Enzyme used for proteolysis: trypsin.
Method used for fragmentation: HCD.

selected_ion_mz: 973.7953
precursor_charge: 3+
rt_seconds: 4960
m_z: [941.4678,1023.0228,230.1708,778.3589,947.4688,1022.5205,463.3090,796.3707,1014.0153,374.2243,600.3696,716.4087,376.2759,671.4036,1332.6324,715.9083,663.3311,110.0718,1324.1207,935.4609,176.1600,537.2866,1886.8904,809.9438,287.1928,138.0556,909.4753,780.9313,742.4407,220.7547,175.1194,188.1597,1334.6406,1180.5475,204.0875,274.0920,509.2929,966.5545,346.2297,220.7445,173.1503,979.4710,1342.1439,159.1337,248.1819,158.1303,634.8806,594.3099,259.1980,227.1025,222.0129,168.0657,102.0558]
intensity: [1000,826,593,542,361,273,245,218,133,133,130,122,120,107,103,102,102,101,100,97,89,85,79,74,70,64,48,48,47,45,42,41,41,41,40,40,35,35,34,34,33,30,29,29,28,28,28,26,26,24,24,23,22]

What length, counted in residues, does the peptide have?
It has 21 residues.

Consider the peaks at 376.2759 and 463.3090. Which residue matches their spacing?
The interval measures 87.0331 and matches serine (S), residue mass 87.0320.

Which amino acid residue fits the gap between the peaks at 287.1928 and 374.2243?
The residue matching the gap of 87.0315 is serine (S), residue mass 87.0320.

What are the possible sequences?
(+229.16)-GSYGS(+79.97)DPEEEEYRQQLAAHSK(+229.16) - 0.99

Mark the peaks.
{"102.0558": "Imm-E", "110.0718": "Imm-H", "230.1708": "intact tag", "259.1980": "a1+", "287.1928": "b1+", "346.2297": "a2+", "374.2243": "b2+", "376.2759": "y1+", "463.3090": "y2+", "509.2929": "a3+", "537.2866": "b3+", "594.3099": "b4+", "600.3696": "y3+", "663.3311": "b5-H3PO4+", "671.4036": "y4+", "715.9083": "y10++", "716.4087": "y10++ isotope", "742.4407": "y5+", "778.3589": "b6-H3PO4+", "909.4753": "y13++", "966.5545": "y7-NH3+", "1014.0153": "y15-NH3++", "1022.5205": "y15++"}